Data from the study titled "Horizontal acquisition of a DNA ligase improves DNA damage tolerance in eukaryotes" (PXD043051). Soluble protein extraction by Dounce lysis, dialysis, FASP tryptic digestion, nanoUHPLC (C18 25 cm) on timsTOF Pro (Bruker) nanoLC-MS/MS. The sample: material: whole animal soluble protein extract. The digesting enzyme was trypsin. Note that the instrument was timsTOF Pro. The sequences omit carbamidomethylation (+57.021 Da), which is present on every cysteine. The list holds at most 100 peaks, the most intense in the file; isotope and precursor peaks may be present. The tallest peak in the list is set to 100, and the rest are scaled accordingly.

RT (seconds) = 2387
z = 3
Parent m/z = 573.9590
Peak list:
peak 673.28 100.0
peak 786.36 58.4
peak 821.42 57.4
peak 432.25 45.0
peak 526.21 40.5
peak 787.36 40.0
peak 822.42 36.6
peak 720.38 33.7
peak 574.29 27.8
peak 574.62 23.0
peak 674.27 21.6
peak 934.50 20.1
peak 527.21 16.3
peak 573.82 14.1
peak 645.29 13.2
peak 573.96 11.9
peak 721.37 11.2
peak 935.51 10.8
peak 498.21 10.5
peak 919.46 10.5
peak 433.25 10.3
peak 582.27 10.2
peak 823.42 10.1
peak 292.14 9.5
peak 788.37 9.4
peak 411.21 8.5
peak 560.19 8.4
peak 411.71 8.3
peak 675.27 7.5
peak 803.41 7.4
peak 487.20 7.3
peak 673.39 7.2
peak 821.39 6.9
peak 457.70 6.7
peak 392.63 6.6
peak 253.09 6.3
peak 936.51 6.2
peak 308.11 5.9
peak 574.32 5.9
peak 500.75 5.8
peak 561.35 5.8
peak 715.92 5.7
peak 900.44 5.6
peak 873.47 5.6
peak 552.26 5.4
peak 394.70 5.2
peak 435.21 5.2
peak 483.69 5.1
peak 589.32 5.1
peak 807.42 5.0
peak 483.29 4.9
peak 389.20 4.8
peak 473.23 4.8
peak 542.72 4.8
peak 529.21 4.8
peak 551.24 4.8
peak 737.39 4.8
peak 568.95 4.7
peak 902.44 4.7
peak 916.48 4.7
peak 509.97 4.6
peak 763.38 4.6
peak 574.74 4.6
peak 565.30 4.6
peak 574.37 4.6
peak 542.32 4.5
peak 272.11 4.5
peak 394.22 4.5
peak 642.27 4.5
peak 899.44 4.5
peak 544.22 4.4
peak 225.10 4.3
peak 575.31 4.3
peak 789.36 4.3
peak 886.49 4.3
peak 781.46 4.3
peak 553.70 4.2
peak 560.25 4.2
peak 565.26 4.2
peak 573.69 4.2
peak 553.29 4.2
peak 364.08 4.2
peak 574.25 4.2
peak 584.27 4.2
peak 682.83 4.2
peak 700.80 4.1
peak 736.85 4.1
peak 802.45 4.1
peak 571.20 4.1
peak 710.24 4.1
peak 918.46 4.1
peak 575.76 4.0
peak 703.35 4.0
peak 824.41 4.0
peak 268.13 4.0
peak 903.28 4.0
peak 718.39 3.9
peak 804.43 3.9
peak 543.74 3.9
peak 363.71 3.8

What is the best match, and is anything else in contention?
HDICFLITCKPSTK [secure, 99%]

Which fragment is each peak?
432.25 y4 | 720.38 y6 | 821.42 y7 | 411.21 y7 2+ | 934.50 y8 | 253.09 b2 | 526.21 b4 | 673.28 b5 | 786.36 b6 | 899.44 b7 | 500.75 b8 2+ | 736.85 b12 2+ | 703.35 y6-NH3 | 803.41 y7-H2O | 916.48 y8-H2O | 589.32 y10-NH3 2+ | 225.10 a2 | 498.21 a4 | 645.29 a5 | 573.96 parent 3+ | 308.11 int. CF | 411.71 y7 2+ 13C | 433.25 y4 13C | 527.21 b4 13C | 674.27 b5 13C | 787.36 b6 13C | 788.37 b6 13C2 | 822.42 y7 13C | 823.42 y7 13C2 | 935.51 y8 13C

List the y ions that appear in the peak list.
y4, y6, y7 and y8.

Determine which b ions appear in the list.
b2, b4, b5, b6, b7, b8 and b12.